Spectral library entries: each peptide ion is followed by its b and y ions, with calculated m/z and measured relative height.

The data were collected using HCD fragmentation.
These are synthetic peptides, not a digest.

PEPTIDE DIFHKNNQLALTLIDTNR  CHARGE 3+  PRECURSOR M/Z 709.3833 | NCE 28
175.119 6% y1
229.118 12% b2
289.162 2% y2
390.210 19% y3
416.730 1% y7(2+)
435.217 3% b7(2+)
473.272 2% y8(2+)
499.246 12% b8(2+)
505.237 43% y4
513.246 5% b4
555.788 17% b9(2+)
591.307 41% b10(2+)
618.321 89% y5
647.849 16% b11(2+)
698.373 21% b12(2+)
731.405 63% y6
754.915 8% b13(2+)
811.457 3% b14(2+)
832.452 100% y7
869.426 6% b7
945.536 61% y8
949.516 7% y16(2+)
997.485 9% b8
1016.573 46% y9
1110.569 9% b9
1129.658 7% y10
1181.606 11% b10
1294.690 4% b11

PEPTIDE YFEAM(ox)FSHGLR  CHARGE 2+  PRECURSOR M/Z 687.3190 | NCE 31
175.119 30% y1
285.161 1% y5(2+)
288.203 8% y2
311.139 100% b2
345.224 49% y3
358.696 2% y6(2+)
432.213 15% y7(2+)
440.182 41% b3
467.732 38% y8(2+)
482.283 45% y4
511.219 17% b4
532.253 39% y9(2+)
569.315 73% y5
605.787 55% y10(2+)
658.254 4% b5
716.384 96% y6
805.323 1% b6
863.419 46% y7
934.456 67% y8
1029.413 3% b8
1063.499 80% y9
1086.435 2% b9
1199.519 3% b10
1210.567 9% y10

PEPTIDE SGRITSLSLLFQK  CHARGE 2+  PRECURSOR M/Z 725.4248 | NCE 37
147.113 25% y1
275.171 17% y2
301.162 7% b3
401.725 6% b8(2+)
422.240 26% y3
458.267 5% b9(2+)
514.809 2% b10(2+)
515.294 2% b5
535.324 7% y4
602.326 4% b6
715.410 8% b7
735.440 2% y6
802.442 47% b8
915.526 100% b9
1028.610 78% b10
1036.604 2% y9
1175.678 30% b11
1303.737 10% b12

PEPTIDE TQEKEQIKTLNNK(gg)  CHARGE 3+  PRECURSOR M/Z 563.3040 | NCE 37
230.114 100% b2
261.156 51% y1
359.156 27% b3
375.199 20% y2
487.251 11% b4
489.242 5% y3
493.269 5% b8(2+)
543.793 8% b9(2+)
600.335 24% b10(2+)
616.294 16% b5
657.357 15% b11(2+)
665.378 8% y10(2+)
714.378 21% b12(2+)
744.352 39% b6
831.468 11% y6
857.436 38% b7
985.531 7% b8
1199.663 16% b10

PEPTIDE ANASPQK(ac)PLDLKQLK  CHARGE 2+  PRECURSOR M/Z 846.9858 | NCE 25
147.113 3% y1
186.087 6% b2
257.124 8% b3
260.197 3% y2
344.156 10% b4
388.255 2% y3
516.350 2% y4
569.268 3% b6
629.434 11% y5
675.411 100% y11(2+)
718.927 19% y12(2+)
739.373 17% b7
744.461 2% y6
754.446 17% y13(2+)
811.467 2% y14(2+)
954.598 42% y8
1064.537 3% b10
1124.704 5% y9
1349.815 30% y11
1436.847 3% y12